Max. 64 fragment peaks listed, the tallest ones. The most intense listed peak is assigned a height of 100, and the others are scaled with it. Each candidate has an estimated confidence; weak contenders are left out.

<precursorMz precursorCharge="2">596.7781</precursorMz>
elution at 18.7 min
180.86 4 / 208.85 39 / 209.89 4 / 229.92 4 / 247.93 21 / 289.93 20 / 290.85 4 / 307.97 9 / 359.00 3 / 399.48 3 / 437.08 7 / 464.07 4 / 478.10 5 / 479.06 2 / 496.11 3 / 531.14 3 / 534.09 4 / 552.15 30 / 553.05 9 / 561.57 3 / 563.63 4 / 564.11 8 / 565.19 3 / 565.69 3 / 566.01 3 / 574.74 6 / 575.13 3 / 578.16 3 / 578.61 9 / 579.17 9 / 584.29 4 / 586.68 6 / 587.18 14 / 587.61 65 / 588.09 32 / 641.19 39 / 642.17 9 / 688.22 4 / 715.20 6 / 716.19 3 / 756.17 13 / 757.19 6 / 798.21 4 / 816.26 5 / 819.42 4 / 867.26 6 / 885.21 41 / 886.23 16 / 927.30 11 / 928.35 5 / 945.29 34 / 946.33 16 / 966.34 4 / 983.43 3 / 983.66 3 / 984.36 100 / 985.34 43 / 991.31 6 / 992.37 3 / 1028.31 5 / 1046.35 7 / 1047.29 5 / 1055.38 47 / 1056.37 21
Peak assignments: 247.93 is y2; 478.10 is y4; 641.19 is y5; 756.17 is y6; 885.21 is y7; 984.36 is y8; 1055.38 is y9; 208.85 is b2; 307.97 is b3; 437.08 is b4; 552.15 is b5; 715.20 is b6; 816.26 is b7; 945.29 is b8; 1046.35 is b9; 359.00 is y3-H2O; 867.26 is y7-H2O; 966.34 is y8-H2O; 289.93 is b3-H2O; 534.09 is b5-H2O; 798.21 is b7-H2O; 927.30 is b8-H2O; 1028.31 is b9-H2O; 587.61 is prec-H2O²⁺; 553.05 is b5+i; 642.17 is y5+i; 716.19 is b6+i; 757.19 is y6+i; 886.23 is y7+i; 928.35 is b8-H2O+i; 946.33 is b8+i; 985.34 is y8+i; 1047.29 is b9+i; 1056.37 is y9+i
Candidates: {"HAVEDYTETK": "99%"}
Modifications: none
Molecular formula: C51H77N13O20
Calculated mass: 1191.5408 Da
Error: +0.7 ppm
Share of listed intensity explained: 80%
Measured neutral mass: 1191.542 Da
Residues whose order the peaks leave open: none

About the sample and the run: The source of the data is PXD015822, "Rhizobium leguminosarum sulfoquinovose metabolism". This sample is of Rhizobium cf. leguminosarum origin. The sample: material: whole cell lysate; treatment: sulfoquinovose. Proteins were digested with trypsin. The instrument in this experiment was LTQ Orbitrap Elite; ions were fragmented by CID. Fragment m/z values are accurate only to about 0.5.